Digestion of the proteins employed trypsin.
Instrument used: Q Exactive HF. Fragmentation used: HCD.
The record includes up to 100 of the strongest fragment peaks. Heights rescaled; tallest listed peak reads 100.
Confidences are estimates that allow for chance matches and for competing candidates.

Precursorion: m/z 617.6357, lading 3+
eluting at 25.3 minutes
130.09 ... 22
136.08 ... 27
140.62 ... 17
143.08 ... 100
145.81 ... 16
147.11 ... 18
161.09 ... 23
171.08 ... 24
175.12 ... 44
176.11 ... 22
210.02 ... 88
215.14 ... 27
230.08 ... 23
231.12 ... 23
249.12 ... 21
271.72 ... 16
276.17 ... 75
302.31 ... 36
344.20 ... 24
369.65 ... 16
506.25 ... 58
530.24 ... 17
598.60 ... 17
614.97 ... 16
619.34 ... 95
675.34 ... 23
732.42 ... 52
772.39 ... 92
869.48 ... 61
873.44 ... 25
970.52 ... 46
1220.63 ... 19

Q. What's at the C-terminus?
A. Arginine, symbol R.

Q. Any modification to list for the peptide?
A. No modification to report.

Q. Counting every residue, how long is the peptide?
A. Its length is 17 residues.

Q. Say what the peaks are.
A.
mz,ion
143.08,b2
619.34,y5
276.17,y2
869.48,y7
506.25,y4
732.42,y6
970.52,y8
175.12,y1
215.14,internal-LT
136.08,imm. Y
230.08,internal-ND
1220.63,y10

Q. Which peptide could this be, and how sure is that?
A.
1. AASTNDASYTHILTETR	99%